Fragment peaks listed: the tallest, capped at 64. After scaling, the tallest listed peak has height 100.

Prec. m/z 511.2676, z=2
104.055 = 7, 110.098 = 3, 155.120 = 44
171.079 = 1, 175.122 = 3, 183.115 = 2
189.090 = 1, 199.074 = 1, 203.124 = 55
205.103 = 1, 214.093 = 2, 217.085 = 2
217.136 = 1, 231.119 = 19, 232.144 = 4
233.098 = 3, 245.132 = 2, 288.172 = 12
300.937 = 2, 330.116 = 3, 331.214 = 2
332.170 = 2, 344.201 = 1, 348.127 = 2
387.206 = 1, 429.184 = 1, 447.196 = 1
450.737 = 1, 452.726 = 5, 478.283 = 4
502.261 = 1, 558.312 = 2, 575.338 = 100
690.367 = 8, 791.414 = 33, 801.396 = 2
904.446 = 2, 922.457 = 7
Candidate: VMTDPFVGR [firm, 99%]
Modifications: none
Chemical formula: C45H72N12O13S
Theoretical neutral mass: 1020.5063 Da
Precursor error: +14.1 ppm
Bonds covered: 8 of 8
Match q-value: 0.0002
Measured neutral mass: 1020.521 Da
Ion assignments: y(5) (575.338) | a(2) (203.124) | y(7) (791.414) | b(2) (231.119) | y(5)^2+ (288.172) | y(6) (690.367) | y(8) (922.457) | immonium M (104.055) | y(8)-H2O^2+ (452.726) | y(2) (232.144) | y(4) (478.283) | int. MT (233.098) | int. MTD-H2O (330.116) | y(1) (175.122) | y(3) (331.214) | b(3) (332.170) | int. PF (245.132) | int. TD (217.085) | y(5)-NH3 (558.312) | int. MTD (348.127) | y(8)-H2O (904.446) | y(7)-H2O^2+ (387.206) | int. PFV (344.201) | int. MT-CO (205.103) | precursor-H2O^2+ (502.261) | int. TD-H2O (199.074) | b(4)-H2O (429.184) | int. PF-CO (217.136) | int. TD-CO (189.090) | b(4) (447.196)

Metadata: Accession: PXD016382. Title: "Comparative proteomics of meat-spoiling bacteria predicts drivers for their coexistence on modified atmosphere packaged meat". Sample conditions: material: bacterial cells; medium: meat simulation medium; time: exponential growth phase. The peptides result from digestion with trypsin. Mass spectrometer: Q Exactive HF-X. Fragmentation method: HCD.